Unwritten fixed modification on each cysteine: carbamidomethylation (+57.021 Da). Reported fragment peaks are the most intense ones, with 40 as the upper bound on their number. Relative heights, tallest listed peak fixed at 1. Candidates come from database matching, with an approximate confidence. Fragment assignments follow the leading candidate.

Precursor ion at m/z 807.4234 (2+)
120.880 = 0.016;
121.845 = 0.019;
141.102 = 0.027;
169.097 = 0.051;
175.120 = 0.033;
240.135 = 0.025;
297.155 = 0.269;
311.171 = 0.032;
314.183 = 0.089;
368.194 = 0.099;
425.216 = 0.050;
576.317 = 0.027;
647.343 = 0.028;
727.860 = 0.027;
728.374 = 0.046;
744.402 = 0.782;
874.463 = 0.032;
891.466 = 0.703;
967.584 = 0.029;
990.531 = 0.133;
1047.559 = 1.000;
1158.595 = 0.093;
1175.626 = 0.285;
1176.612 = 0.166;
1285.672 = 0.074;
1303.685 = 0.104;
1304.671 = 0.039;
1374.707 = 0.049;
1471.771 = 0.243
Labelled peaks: 175.120 = y1 +R; 576.317 = y6; 647.343 = y7 +A; 744.402 = y8 +P; 891.466 = y9 +F; 990.531 = y10 +V; 1047.559 = y11 +G; 1175.626 = y12 +Q; 1303.685 = y13 +Q; 1374.707 = y14 +A; 1471.771 = y15 +P; 240.135 = b3 +AAP; 311.171 = b4 +A; 1158.595 = y12-NH3; 1285.672 = y13-H2O; 727.860 = y15-NH3²⁺; 141.102 = internal-AP-CO; 169.097 = internal-AP; 297.155 = internal-PAQ; 368.194 = internal-APAQ; 425.216 = internal-PAQQ
Rank 1: AAPAQQGVFPAGSLGSR
ID confidence: 0.99
Calculated mass: 1612.8322 Da
Explained intensity: 90%
Cleavages seen: 11 of 16
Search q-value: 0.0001
Species: Trichoplusia ni
Precursor neutral mass: 1612.832 Da

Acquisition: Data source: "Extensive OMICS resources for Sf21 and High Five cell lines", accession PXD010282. The study's record names Spodoptera frugiperda and Trichoplusia ni. Conditions of this sample: strain: High Five; material: cells; extract: tryptic peptides, high pH reversed-phase prefractionated; method: MaxQuant Andromeda peak list, HCD FTMS. Digestion was done with trypsin. The software merged each recognised isotope cluster into one peak at charge 1.